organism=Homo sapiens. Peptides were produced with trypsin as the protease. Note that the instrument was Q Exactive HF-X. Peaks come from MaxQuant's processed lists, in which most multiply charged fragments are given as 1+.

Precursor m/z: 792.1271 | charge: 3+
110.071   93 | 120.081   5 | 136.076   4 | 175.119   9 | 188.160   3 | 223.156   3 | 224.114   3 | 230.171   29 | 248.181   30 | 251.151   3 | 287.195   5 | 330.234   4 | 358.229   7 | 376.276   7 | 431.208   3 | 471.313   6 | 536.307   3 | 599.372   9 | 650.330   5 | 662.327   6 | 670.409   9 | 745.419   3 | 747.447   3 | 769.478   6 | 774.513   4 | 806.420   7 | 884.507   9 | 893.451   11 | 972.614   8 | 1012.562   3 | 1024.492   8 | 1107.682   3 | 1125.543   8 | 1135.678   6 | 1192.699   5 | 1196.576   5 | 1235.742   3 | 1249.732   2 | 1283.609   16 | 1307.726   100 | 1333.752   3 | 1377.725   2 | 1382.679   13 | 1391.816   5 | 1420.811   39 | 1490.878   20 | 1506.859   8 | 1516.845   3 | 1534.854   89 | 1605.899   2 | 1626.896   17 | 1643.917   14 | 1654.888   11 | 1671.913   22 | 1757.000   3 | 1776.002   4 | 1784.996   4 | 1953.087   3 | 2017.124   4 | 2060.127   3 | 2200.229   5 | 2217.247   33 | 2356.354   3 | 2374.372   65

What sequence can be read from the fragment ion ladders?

The 3+ precursor at m/z 792.1271 corresponds to a neutral mass of 2373.359 Da.

From a start of water plus a proton (19.018), the y ions read from the C-terminal end:
y1 376.276: +357.258 = K(+229.16)
y2 536.307: +160.031 = C(+57.02)
y? 1249.732: +713.425 = an unassigned stretch
y? 1490.878: +241.146 = a gap that fits L/I + Q (order open)
y? 1605.899: +115.021 = D
y? 1776.002: +170.103 = a gap that fits A + V, or G + L/I (order open)
Gap from the last y ion to MH+: 598.36 = an unassigned stretch

b ladder, starting at 1.007 for a proton, read from the N-terminus:
b1 287.195: +286.188 = G with the terminal +229.16
b2 358.229: +71.034 = A
b3 471.313: +113.084 = L/I
b4 599.372: +128.059 = Q
b5 670.409: +71.037 = A
b6 769.478: +99.069 = V
b7 884.507: +115.029 = D
b8 1012.562: +128.055 = Q

From b 1012.562, y 1249.732 and the neutral mass: 113.08 = L/I

So far the sequence reads [+229.1629]-GALQAVDQL<gap 713.425>C[+57.0215]K[+229.1629], with masses in place of the unread parts. Any L could be I.

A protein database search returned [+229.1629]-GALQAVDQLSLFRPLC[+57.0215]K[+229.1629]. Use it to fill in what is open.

713.425: SLFRPL, 713.422 by calculation
The whole peptide comes to 2373.361 Da, against 2373.359 measured.

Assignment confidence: near certain
Ion assignments: [(376.28, "y1"), (536.31, "y2"), (1249.73, "y8"), (1490.88, "y10"), (1605.90, "y11"), (1776.00, "y13"), (287.20, "b1"), (358.23, "b2"), (471.31, "b3"), (599.37, "b4"), (670.41, "b5"), (769.48, "b6"), (884.51, "b7"), (1012.56, "b8"), (330.23, "a2"), (2374.37, "precursor"), (120.08, "Imm-F"), (230.17, "tag ion")]